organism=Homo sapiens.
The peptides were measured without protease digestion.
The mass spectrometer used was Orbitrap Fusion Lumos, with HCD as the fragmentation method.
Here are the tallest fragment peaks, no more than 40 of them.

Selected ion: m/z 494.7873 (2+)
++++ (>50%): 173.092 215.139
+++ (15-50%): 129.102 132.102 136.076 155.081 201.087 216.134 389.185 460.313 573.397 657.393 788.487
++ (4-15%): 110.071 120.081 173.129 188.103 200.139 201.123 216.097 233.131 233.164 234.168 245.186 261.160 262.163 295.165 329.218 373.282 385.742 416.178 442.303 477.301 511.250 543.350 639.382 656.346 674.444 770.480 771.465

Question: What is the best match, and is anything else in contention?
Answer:
- AENTLSKLL [0.99]

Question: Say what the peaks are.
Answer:
132.102,y1
173.092,a2
173.129,internal LS-CO
188.103,internal NT-CO
201.087,b2
201.123,internal LS
215.139,internal TL
216.097,internal NT
216.134,internal SK
245.186,y2
329.218,internal LSK
373.282,y3
385.742,y7-H2O(2+)
416.178,b4
442.303,y4-H2O
460.313,y4
511.250,b5-H2O
573.397,y5
674.444,y6
770.480,y7-H2O
771.465,y7-NH3
788.487,y7

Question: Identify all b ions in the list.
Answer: b2 and b4.

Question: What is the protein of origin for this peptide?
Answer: DDB1- and CUL4-associated factor 12 (DCAF12, Q5T6F0), residues 281 to 289.

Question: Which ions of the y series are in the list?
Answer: y1, y2, y3, y4, y5, y6 and y7.

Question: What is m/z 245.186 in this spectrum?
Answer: You are looking at y2 at m/z 245.186, which corresponds to the last 2 residues (LL), charge 1+.